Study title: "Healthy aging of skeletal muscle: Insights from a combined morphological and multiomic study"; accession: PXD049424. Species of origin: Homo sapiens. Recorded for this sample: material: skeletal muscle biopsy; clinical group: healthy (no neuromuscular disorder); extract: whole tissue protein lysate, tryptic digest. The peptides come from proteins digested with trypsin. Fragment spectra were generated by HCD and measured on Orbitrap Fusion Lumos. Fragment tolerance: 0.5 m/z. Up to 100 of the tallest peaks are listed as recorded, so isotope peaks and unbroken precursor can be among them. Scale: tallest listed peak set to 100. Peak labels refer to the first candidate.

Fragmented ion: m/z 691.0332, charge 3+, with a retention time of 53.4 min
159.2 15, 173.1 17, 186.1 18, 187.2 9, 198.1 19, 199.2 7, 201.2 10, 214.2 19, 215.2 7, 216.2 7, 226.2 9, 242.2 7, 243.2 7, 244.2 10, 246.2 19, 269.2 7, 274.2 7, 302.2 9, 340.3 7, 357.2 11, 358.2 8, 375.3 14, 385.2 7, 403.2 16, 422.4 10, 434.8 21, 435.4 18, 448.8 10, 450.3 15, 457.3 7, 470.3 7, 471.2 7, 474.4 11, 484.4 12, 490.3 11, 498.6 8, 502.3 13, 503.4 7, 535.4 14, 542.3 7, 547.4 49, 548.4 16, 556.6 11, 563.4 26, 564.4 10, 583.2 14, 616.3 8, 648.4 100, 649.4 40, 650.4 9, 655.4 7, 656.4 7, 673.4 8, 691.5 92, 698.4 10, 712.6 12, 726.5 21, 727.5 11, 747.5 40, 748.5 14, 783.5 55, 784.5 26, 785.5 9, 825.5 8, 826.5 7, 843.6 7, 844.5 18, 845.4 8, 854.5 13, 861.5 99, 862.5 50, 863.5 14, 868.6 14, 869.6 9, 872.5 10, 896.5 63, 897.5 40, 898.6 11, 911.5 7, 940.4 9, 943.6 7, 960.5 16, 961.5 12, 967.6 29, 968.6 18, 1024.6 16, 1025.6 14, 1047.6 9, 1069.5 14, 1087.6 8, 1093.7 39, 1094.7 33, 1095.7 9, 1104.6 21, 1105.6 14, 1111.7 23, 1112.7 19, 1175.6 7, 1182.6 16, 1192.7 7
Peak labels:
y2+: 246.2
y3+: 375.3
y4+: 490.3
y5+: 547.4
y5++: 274.2
y6+: 648.4
y7+: 747.5
y8+: 861.5
y9+: 960.5
y10+: 1047.6
y11+: 1104.6
y12+: 1175.6
y14++: 673.4
b3+: 242.2
b5+: 450.3
b6+: 563.4
b7+: 726.5
b8+: 783.5
b9+: 896.5
b10+: 967.6
b10++: 484.4
b11+: 1024.6
b12+: 1111.7
b12++: 556.6
b15++: 712.6
y3-H2O+: 357.2
y8-NH3+: 844.5
y9-NH3+: 943.6
y11-NH3+: 1087.6
b12-H2O+: 1093.7
b13-H2O+: 1192.7
a3+: 214.2
a6+: 535.4
a7+: 698.4
a9+: 868.6
y5+ 13C: 548.4
b6+ 13C: 564.4
y6+ 13C: 649.4
b7+ 13C: 727.5
y7+ 13C: 748.5
b8+ 13C: 784.5
y8-NH3+ 13C: 845.4
y8+ 13C: 862.5
b9+ 13C: 897.5
y9+ 13C: 961.5
b10+ 13C: 968.6
b12-H2O+ 13C: 1094.7
y11+ 13C: 1105.6
b12+ 13C: 1112.7
Suggested sequence: AGLAHLYGIAGSVNVTGDEVK (firm)
Calculated monoisotopic mass: 2070.0746 Da
Intensity explained: 65%
Backbone bonds with an ion: 16 of 20
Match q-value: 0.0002
Protein match: Fructose-1,6-bisphosphatase isozyme 2 (FBP2, O00757)
Residues: 52-72
Neutral mass: 2070.078 Da
Residues whose order the peaks leave open: A1-L3, A4-H5, V20-K21